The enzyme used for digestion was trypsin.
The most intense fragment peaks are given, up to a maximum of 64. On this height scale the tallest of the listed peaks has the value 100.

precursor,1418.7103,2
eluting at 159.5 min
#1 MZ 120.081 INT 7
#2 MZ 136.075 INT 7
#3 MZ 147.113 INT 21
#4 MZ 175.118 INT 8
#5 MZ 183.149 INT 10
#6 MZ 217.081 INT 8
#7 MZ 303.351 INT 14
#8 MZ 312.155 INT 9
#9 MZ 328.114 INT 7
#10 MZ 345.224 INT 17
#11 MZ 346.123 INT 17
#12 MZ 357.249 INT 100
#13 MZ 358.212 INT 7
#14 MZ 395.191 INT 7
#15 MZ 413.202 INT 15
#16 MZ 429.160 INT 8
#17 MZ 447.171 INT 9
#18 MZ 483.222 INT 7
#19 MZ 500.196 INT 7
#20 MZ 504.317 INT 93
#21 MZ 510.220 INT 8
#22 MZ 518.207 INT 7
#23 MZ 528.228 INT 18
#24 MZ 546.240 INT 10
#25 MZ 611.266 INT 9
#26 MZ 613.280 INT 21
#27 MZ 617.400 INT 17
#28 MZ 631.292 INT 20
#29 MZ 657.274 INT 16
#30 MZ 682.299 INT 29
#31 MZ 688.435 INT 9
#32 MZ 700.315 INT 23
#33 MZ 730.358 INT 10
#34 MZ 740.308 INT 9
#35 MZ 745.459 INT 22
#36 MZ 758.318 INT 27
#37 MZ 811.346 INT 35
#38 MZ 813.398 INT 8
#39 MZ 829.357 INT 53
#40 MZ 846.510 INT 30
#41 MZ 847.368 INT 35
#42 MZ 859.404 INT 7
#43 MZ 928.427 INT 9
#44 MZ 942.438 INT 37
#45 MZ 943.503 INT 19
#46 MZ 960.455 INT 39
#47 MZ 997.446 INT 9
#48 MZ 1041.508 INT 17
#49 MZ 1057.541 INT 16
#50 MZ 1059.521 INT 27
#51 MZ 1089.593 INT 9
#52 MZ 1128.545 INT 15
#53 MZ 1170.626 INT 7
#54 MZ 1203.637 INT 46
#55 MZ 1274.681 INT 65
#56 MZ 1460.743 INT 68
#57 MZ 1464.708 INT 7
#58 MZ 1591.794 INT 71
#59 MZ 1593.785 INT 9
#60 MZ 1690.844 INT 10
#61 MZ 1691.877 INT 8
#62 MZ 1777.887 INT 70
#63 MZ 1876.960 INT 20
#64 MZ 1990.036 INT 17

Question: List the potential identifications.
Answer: ESITDETALVSVMWANNETGAIFPIK (confidence 0.99)

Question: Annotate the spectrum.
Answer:
m/z 120.081: imm F
m/z 147.113: y(1)
m/z 217.081: b(2)
m/z 312.155: b(3)-H2O
m/z 328.114: int(TDE-H2O)
m/z 346.123: int(TDE)
m/z 357.249: y(3)
m/z 358.212: int(IFP)
m/z 413.202: b(4)-H2O
m/z 447.171: int(TDET)
m/z 504.317: y(4)
m/z 528.228: b(5)-H2O
m/z 546.240: b(5)
m/z 617.400: y(5)
m/z 657.274: b(6)-H2O
m/z 688.435: y(6)
m/z 745.459: y(7)
m/z 758.318: b(7)-H2O
m/z 829.357: b(8)-H2O
m/z 846.510: y(8)
m/z 847.368: b(8)
m/z 942.438: b(9)-H2O
m/z 960.455: b(9)
m/z 1041.508: b(10)-H2O
m/z 1059.521: b(10)
m/z 1089.593: y(10)
m/z 1128.545: b(11)-H2O
m/z 1203.637: y(11)
m/z 1274.681: y(12)
m/z 1460.743: y(13)
m/z 1591.794: y(14)
m/z 1690.844: y(15)
m/z 1777.887: y(16)
m/z 1876.960: y(17)
m/z 1990.036: y(18)

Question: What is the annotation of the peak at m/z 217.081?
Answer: The ion b(2) accounts for m/z 217.081: the first 2 residues (ES), charge 1+.

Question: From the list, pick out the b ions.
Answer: b2, b5, b8, b9 and b10.

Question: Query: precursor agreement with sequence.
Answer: Compared with the calculated m/z (1418.7073), the error amounts to +2.1 ppm.